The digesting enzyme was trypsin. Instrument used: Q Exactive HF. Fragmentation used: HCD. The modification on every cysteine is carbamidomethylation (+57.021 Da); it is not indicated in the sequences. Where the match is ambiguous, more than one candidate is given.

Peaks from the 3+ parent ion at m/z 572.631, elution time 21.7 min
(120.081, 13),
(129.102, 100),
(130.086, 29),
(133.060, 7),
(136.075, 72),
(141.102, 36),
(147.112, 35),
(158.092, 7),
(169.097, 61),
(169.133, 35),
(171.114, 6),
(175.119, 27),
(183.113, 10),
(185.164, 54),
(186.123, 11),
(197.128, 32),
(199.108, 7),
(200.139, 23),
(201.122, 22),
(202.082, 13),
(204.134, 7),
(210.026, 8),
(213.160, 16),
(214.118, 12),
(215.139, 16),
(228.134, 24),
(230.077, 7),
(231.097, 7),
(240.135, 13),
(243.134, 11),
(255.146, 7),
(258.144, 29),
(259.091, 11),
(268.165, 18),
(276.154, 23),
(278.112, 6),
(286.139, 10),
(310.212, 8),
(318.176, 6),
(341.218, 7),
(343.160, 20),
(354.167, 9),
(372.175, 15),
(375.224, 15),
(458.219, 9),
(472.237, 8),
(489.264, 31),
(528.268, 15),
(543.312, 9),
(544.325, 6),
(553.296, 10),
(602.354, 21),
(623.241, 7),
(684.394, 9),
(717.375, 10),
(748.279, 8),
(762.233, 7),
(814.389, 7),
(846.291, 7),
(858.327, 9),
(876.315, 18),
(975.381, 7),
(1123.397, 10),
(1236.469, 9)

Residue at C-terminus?
K, lysine.

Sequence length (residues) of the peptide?
15 amino acid residues.

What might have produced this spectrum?
* AKEELISNNDINVEK, 0.99

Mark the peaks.
129.102 y1-H2O, 130.086 y1-NH3, 147.112 y1, 183.113 b2-NH3, 200.139 b2, 258.144 y2-H2O, 276.154 y2, 343.160 internal-NDI, 354.167 internal-EEL-H2O, 372.175 internal-EEL, 375.224 y3, 458.219 b4, 472.237 y4-NH3, 489.264 y4, 553.296 b5-H2O, 602.354 y5, 684.394 b6, 717.375 y6, 814.389 y7-NH3

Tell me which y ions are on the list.
y1, y2, y3, y4, y5 and y6.

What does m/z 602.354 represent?
The ion at m/z 602.354 is y5, corresponding to the last 5 residues (INVEK), charge 1+.

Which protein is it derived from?
HECT-type E3 ubiquitin transferase (PF3D7_0826100, Q8IB94), residues 3891 to 3905.

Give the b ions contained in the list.
b2, b4 and b6.